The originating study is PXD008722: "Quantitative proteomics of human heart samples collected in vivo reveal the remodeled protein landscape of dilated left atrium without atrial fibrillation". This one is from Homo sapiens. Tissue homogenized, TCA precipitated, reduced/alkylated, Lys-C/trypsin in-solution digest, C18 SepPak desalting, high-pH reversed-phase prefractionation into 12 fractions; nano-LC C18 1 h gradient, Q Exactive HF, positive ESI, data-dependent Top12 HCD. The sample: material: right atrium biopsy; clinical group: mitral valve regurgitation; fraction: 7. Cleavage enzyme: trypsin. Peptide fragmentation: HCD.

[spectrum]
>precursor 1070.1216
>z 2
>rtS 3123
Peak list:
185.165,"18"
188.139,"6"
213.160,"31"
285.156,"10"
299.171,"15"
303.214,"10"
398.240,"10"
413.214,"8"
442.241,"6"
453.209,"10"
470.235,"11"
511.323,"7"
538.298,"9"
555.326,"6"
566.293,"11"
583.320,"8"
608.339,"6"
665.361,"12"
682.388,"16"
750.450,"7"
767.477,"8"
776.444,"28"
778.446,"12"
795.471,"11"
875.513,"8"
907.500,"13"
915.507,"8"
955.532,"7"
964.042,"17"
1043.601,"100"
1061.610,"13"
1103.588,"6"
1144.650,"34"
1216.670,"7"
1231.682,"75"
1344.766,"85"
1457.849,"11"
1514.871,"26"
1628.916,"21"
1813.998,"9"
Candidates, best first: {"LVIGQNGILSTPAVSC(cam)IIRK": "confident, 99%"}
Mods: carbamidomethylation on C16
Calculated mass: 2138.2245 Da
Organism: Homo sapiens
Precursor neutral mass: 2138.229 Da
Stretches of unproven order: L1-V2, G4-Q5, P12-A13, S15-I18, R19-K20
Fragment matches: 185.165 -> a2, 213.160 -> b2, 285.156 -> int(NGI), 299.171 -> int(IGQ), 303.214 -> y2, 398.240 -> int(VIGQ), 413.214 -> int(IGQN), 511.323 -> b5, 608.339 -> b6-NH3, 665.361 -> b7-NH3, 682.388 -> b7, 767.477 -> a8, 776.444 -> y6, 778.446 -> b8-NH3, 795.471 -> b8, 875.513 -> y7, 907.500 -> y17(2+), 955.532 -> y18-NH3(2+), 964.042 -> y18(2+), 1043.601 -> y9, 1061.610 -> prec-NH3(2+), 1144.650 -> y10, 1231.682 -> y11, 1344.766 -> y12, 1457.849 -> y13, 1514.871 -> y14, 1628.916 -> y15, 1813.998 -> y17